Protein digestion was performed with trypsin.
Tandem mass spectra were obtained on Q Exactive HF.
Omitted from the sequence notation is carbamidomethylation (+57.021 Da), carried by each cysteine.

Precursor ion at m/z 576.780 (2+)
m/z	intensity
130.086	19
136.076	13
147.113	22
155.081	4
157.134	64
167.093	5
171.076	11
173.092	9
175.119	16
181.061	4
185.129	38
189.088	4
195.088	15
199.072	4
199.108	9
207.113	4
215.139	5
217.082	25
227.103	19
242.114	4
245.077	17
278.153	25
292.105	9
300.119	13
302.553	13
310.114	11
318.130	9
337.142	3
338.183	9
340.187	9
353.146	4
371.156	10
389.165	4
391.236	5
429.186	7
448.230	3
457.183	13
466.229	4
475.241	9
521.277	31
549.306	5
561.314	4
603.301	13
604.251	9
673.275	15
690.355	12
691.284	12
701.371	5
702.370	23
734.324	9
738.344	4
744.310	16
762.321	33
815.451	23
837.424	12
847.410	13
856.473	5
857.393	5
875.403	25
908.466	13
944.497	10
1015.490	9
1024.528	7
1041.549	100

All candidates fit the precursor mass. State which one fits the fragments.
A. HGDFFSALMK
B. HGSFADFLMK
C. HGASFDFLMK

Select A (HGDFFSALMK).

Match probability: 99%
Assigned peaks:
ion	m/z
y1-NH3	130.086
y1	147.113
a2	167.093
b2	195.088
y2	278.153
b3-H2O	292.105
b3	310.114
b6-H2O(2+)	337.142
y3	391.236
a4	429.186
b4	457.183
y5	549.306
b5	604.251
b6-H2O	673.275
b6	691.284
a7	734.324
b7-H2O	744.310
b7	762.321
a8	847.410
b8-H2O	857.393
b8	875.403
y9	1015.490
Apparently also in the isolation window: ALATSEIPEIVQHYR [z=3] - y1 175.119, b2 185.129, y2 338.183, y3 475.241, y4 603.301, y5 702.370, y6 815.451, y7 944.497, y8 1041.549